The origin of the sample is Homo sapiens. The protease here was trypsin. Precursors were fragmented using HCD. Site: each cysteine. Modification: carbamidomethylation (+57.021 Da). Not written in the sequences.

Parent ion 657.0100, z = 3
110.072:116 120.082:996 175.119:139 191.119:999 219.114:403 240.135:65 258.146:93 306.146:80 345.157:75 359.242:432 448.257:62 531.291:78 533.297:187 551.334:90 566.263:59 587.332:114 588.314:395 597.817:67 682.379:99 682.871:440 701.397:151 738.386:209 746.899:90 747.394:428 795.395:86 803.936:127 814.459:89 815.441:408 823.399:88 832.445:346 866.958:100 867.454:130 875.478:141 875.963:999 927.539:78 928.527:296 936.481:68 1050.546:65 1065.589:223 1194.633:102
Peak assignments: 175.119: y1 +R; 359.242: y3 +AI; 531.291: y5 +GN[Deamidated]; 588.314: y6 +G; 701.397: y7 +L; 815.441: y8 +N; 928.527: y9 +L; 1065.589: y10 +H; 533.297: y10^2; 1194.633: y11 +E; 597.817: y11^2; 682.871: y13^2 +GL; 747.394: y14^2 +E; 803.936: y15^2 +L; 832.445: y16^2 +G; 875.963: y17^2 +S; 219.114: b2 +AF; 306.146: b3 +S; 738.386: y14-H2O^2; 866.958: y17-H2O^2; 867.454: y17-NH3^2; 345.157: b4-H2O; 191.119: a2; 240.135: SGL-H2O internal; 258.146: SGL internal; 110.072: immonium H; 120.082: immonium F
Candidate: AFSGLEGLEHLNLGGN[Deamidated]AIR
Chance of being right: 0.99
Competing matches: none
Mods: deamidation on N16; Intensity explained: 88%; Source protein: Leucine-rich repeats and immunoglobulin-like domains protein 1 (LRIG1, Q96JA1); Residues: 401-419; Taxon: Homo sapiens; Order taken from the database: A1-F2, G7-L8, G15-N16, A17-I18